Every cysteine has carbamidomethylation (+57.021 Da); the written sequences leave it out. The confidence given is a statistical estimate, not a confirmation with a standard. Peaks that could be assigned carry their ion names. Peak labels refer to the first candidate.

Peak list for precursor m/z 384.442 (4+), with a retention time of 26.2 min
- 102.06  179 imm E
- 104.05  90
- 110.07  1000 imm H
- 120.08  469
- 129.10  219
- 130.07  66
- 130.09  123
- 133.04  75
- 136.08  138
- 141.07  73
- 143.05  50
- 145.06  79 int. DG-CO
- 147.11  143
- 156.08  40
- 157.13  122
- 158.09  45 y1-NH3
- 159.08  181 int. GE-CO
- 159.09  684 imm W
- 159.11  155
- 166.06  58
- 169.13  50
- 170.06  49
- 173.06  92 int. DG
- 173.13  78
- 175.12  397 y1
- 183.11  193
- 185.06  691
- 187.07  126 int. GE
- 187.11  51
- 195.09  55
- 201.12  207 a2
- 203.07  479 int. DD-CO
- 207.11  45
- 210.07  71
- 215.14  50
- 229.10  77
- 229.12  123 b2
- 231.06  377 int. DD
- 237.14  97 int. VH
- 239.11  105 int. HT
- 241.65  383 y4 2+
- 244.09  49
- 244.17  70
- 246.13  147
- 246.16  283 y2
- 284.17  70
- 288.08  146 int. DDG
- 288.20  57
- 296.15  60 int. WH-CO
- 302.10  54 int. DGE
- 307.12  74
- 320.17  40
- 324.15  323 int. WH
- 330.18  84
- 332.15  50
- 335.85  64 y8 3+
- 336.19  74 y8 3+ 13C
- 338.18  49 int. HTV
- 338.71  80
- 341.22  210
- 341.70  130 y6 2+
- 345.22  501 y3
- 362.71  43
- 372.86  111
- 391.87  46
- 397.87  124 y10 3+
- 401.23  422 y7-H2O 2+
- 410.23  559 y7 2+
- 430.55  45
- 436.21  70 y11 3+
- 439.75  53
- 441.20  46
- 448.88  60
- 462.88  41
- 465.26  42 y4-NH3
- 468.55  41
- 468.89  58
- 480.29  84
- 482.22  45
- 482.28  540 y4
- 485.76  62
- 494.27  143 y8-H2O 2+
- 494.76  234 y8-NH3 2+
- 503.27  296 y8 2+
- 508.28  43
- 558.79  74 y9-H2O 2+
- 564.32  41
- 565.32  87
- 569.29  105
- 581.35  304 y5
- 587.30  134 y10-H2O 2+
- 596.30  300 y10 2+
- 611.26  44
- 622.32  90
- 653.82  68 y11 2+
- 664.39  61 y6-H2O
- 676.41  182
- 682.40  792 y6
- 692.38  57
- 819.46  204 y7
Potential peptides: {"LDDGEWHTVHVAR": "99%"}
Modifications: none; Elemental formula: C67H99N21O21; Calculated monoisotopic mass: 1533.7324 Da; Intensity explained: 66%; Cleavages seen: 10 of 12; Protein match: Protocadherin-like protein (LOC116305383, A0A6P8IZC5); Protein positions: 3687-3699; Precursor neutral mass: 1533.739 Da

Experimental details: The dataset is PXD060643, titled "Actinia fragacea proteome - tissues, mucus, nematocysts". The analysed material came from Actinia fragacea. Experimental condition: extract: SDT buffer protein extract, trypsin digest. enzyme=trypsin. Note that the data were acquired on Q Exactive HF with HCD fragmentation.